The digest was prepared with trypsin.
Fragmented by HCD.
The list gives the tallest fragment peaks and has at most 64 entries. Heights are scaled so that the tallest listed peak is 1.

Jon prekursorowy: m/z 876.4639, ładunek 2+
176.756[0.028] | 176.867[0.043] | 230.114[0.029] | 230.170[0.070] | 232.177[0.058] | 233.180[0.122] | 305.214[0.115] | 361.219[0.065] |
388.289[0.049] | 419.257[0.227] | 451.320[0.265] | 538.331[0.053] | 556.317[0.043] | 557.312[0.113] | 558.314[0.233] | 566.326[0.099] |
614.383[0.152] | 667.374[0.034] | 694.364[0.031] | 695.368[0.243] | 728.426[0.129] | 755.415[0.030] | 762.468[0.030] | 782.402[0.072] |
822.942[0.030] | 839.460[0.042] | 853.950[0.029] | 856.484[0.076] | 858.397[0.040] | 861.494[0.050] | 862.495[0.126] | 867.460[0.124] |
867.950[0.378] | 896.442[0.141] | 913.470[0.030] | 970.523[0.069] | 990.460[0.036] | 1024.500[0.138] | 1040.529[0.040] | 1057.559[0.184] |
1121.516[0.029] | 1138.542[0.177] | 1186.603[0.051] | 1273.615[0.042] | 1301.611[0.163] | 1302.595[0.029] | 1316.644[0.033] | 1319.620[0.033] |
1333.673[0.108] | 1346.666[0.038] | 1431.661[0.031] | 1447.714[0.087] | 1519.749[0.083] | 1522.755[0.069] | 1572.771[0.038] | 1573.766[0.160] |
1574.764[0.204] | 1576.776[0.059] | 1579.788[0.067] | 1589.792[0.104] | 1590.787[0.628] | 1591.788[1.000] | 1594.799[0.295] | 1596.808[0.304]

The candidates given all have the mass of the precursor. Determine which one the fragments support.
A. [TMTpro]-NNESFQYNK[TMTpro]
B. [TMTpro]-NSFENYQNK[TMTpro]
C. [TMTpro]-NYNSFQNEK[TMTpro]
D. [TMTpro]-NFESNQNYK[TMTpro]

Result: D, [TMTpro]-NFESNQNYK[TMTpro].

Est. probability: 99%
Annotated peaks: y_1 at 451.320, y_2 at 614.383, y_3 at 728.426, y_4 at 856.484, y_5 at 970.523, y_6 at 1057.559, y_7 at 1186.603, y_8 at 1333.673, b_1 at 419.257, b_2 at 566.326, b_3 at 695.368, b_4 at 782.402, b_5 at 896.442, b_6 at 1024.500, b_7 at 1138.542, b_8 at 1301.611, y_4-NH3 at 839.460, y_6-NH3 at 1040.529, y_8-NH3 at 1316.644, b_7-NH3 at 1121.516, a_2 at 538.331, a_3 at 667.374, a_8 at 1273.615, prec-H2O++ at 867.460, prec-NH3++ at 867.950, cleaved tag at 305.214